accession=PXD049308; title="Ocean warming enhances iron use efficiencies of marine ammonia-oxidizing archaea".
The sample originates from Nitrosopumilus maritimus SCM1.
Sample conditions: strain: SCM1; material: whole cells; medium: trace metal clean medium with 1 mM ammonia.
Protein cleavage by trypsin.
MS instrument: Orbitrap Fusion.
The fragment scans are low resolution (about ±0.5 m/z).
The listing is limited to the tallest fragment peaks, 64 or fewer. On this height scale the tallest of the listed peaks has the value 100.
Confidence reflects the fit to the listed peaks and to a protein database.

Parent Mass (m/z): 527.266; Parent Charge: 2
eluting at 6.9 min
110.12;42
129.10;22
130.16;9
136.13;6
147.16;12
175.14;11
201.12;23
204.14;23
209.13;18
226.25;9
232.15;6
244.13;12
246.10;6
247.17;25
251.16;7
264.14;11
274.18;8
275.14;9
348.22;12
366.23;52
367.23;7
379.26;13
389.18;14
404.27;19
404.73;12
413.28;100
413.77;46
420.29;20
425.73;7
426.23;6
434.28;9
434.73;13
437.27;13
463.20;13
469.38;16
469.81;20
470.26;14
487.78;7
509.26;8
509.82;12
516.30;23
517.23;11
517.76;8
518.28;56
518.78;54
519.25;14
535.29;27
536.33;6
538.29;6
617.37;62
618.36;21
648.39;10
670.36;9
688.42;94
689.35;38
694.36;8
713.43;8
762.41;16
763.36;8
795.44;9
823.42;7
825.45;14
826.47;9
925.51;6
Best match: DLHATHFGR, confident, 99%
Modifications: none; Intensity explained: 53%; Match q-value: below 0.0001; Protein match: DNA-directed RNA polymerase subunit beta (Nmar_0347, A9A459); Position in protein: 444-452; Organism: Nitrosopumilus maritimus; Neutral mass: 1052.517 Da; Order taken from the database: none
Matched peaks:
110.12;42 "imm(H)"
129.10;22 "?"
130.16;9 "?"
136.13;6 "?"
147.16;12 "?"
175.14;11 "y1"
201.12;23 "a2"
204.14;23 "?"
209.13;18 "?"
226.25;9 "?"
232.15;6 "y2"
244.13;12 "?"
246.10;6 "?"
247.17;25 "?"
251.16;7 "?"
264.14;11 "?"
274.18;8 "?"
275.14;9 "?"
348.22;12 "b3-H2O"
366.23;52 "b3"
367.23;7 "b3 13C"
379.26;13 "y3"
389.18;14 "?"
404.27;19 "?"
404.73;12 "?"
413.28;100 "y7²⁺"
413.77;46 "?"
420.29;20 "?"
425.73;7 "?"
426.23;6 "?"
434.28;9 "?"
434.73;13 "?"
437.27;13 "b4"
463.20;13 "?"
469.38;16 "?"
469.81;20 "y8²⁺"
470.26;14 "?"
487.78;7 "?"
509.26;8 "?"
509.82;12 "?"
516.30;23 "y4"
517.23;11 "y4 13C"
517.76;8 "?"
518.28;56 "p-H2O²⁺"
518.78;54 "?"
519.25;14 "?"
535.29;27 "?"
536.33;6 "?"
538.29;6 "b5"
617.37;62 "y5"
618.36;21 "y5 13C"
648.39;10 "?"
670.36;9 "y6-H2O"
688.42;94 "y6"
689.35;38 "y6 13C"
694.36;8 "?"
713.43;8 "?"
762.41;16 "?"
763.36;8 "?"
795.44;9 "?"
823.42;7 "?"
825.45;14 "y7"
826.47;9 "y7 13C"
925.51;6 "?"